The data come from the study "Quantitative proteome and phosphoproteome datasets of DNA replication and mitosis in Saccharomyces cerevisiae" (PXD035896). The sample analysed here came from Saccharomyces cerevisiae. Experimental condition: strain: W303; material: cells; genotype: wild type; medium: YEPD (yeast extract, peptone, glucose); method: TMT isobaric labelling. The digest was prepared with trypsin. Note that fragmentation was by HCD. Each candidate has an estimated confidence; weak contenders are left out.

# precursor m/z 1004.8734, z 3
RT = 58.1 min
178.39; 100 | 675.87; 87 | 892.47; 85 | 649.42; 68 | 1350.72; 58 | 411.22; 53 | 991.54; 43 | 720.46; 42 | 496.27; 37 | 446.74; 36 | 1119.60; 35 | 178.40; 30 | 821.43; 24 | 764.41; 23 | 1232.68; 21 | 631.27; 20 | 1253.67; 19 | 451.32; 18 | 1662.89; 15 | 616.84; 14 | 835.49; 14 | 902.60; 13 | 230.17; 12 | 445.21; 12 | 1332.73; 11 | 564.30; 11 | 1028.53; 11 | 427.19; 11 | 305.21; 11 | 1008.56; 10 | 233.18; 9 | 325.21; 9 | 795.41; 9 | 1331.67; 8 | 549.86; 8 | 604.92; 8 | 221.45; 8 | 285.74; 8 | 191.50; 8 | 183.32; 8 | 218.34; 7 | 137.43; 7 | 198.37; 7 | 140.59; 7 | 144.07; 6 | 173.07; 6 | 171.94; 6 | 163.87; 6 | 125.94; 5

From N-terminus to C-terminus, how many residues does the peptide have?
The peptide is 24 residues long.

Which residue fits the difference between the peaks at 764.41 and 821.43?
Gap: 57.02 | Match: glycine (G) | Residue mass: 57.02

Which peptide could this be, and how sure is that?
[+304.2071]-SGDSLGAVQLLTTDPPYSADAPTK[+304.2071] (99%)

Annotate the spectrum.
tag ion at 305.21; y3++ at 325.21; PPYS internal at 445.21; y1 at 451.32; b3 at 564.30; PPYSAD internal at 631.27; y3 at 649.42; y10++ at 675.87; y4 at 720.46; b5 at 764.41; b6 at 821.43; y5 at 835.49; b7 at 892.47; b8 at 991.54; b9 at 1119.60; b10 at 1232.68; y9 at 1253.67; y10 at 1350.72; b14 at 1662.89

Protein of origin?
Actin-related protein 2/3 complex subunit 5 (ARC15, P40518), residues 51 to 74.